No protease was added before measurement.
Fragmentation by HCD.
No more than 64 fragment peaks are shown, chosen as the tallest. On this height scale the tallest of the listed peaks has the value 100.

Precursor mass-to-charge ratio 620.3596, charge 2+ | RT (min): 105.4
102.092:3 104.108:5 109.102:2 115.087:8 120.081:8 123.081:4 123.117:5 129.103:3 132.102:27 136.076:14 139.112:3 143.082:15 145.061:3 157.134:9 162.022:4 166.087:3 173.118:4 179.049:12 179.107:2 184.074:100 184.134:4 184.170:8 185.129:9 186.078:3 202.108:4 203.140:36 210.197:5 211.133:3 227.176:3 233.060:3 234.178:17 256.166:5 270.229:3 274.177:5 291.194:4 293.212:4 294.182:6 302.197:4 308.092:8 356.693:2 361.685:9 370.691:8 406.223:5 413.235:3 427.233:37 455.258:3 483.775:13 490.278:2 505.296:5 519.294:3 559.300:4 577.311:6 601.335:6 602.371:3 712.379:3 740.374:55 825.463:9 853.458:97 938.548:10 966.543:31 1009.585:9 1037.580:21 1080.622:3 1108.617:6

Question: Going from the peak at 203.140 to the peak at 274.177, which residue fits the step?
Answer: That is a gap of 71.037, so it matches alanine (A) (residue mass 71.037).

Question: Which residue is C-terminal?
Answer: Leucine or isoleucine, written L/I.

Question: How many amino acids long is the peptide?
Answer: It contains 11 residues.

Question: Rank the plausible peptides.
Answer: RYVASYLLAAL [0.99]

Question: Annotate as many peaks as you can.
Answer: 853.458 = b(7), 740.374 = b(6), 427.233 = b(7)^2+, 203.140 = y(2), 966.543 = b(8), 132.102 = y(1), 1037.580 = b(9), 143.082 = int AA, 136.076 = imm. Y, 483.775 = b(8)^2+, 938.548 = a(8), 185.129 = y(2)-H2O, 1009.585 = a(9), 825.463 = a(7), 361.685 = b(6)-H2O^2+, 115.087 = int AA-CO, 370.691 = b(6)^2+, 1108.617 = b(10), 577.311 = b(5), 274.177 = y(3), 256.166 = y(3)-H2O, 559.300 = b(5)-H2O, 227.176 = int LL, 712.379 = a(6), 1080.622 = a(10), 519.294 = b(9)^2+, 490.278 = b(4)

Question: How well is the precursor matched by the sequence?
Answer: m/z calculated: 620.3584. Resulting error: +1.9 ppm.